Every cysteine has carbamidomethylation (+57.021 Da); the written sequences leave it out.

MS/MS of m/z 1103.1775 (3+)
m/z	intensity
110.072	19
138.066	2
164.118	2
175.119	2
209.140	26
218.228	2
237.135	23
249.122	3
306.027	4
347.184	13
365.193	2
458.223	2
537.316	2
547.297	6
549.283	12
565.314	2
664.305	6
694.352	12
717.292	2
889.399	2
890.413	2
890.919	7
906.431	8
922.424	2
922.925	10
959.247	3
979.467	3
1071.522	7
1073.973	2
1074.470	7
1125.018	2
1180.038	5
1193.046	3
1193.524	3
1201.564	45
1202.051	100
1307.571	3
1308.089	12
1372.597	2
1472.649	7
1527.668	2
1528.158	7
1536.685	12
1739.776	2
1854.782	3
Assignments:
- y1, 175.119
- y5, 549.283
- y6, 664.305
- y19²⁺, 1073.973
- y22²⁺, 1201.564
- y24²⁺, 1307.571
- b2, 237.135
- b3, 365.193
- b5, 565.314
- b6, 694.352
- b8, 906.431
- y12-H2O, 1372.597
- y22-NH3²⁺, 1193.046
- y28-NH3²⁺, 1527.668
- b3-H2O, 347.184
- b5-H2O, 547.297
- b8-NH3, 889.399
- a2, 209.140
- a5, 537.316
- internal QSLE, 458.223
- imm(H), 110.072
- y28-NH3²⁺ M+1, 1528.158
Proposed peptide: HVQSLEPDPGTPGSERTEALYYTDDTAMAR (0.90)
Mods: none; Share of listed intensity explained: 50%; Cleavages seen: 9 of 29; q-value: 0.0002

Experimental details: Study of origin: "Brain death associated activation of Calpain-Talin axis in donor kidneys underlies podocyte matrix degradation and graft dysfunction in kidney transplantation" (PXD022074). Taxon: Homo sapiens. Conditions of this sample: run type: fraction series; material: kidney cortex biopsy, pooled; fraction: gel slice 16. Proteins were cut into peptides with trypsin. Acquisition was done on Q Exactive HF.